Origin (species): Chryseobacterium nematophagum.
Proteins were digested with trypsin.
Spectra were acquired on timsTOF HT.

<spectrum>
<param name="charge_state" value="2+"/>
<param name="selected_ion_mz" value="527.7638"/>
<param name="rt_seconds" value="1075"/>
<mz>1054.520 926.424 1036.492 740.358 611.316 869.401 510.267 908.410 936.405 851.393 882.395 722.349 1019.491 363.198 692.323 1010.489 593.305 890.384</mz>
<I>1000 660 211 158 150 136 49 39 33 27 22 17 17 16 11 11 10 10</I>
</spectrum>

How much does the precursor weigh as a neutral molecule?
1053.513 Da. Working: subtract the proton mass 1.00728 from the m/z, then multiply by 2.

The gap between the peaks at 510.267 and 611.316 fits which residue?
A gap of 101.049 fits threonine (T), residue mass 101.048.

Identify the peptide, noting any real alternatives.
KGEETFSTR (high)

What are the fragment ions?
[(1054.520, "p"), (926.424, "y8"), (740.358, "y6"), (611.316, "y5"), (869.401, "y7"), (510.267, "y4"), (908.410, "y8-H2O"), (851.393, "y7-H2O"), (722.349, "y6-H2O"), (363.198, "y3"), (692.323, "b6"), (593.305, "y5-H2O")]